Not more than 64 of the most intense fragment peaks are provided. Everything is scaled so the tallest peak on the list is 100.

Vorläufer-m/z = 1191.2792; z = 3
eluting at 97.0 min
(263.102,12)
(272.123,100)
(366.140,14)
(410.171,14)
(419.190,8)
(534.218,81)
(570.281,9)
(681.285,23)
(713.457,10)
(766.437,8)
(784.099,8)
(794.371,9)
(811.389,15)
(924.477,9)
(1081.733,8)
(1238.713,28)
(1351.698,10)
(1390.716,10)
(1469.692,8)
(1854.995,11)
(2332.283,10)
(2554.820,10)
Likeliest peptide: (+57.02)-DVFDFIPGSDQLNVISC(+57.02)QGLAPSQGRPGLSLVK
Chance of being right: 0.40
Could also be: none of these, probability 0.60
Precursor neutral mass: 3570.816 Da
Explained peaks: {"263.10": "int. FD", "272.12": "b2", "410.17": "int. FDF", "419.19": "b3", "534.22": "b4", "681.29": "b5", "713.46": "y7", "794.37": "b6", "1238.71": "y12", "1469.69": "b27-H2O^2+", "1855.00": "y18"}

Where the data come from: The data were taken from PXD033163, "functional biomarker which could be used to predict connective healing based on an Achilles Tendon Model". The sample was prepared from Homo sapiens. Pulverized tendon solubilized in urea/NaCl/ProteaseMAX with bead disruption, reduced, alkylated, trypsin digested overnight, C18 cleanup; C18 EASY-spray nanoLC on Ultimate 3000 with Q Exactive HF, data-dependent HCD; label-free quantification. Conditions of this sample: material: Achilles tendon biopsy; clinical group: acute Achilles tendon rupture; method: C18 nanoLC, Q Exactive HF, data-dependent HCD. Digestion enzyme: trypsin. Fragmentation type: HCD.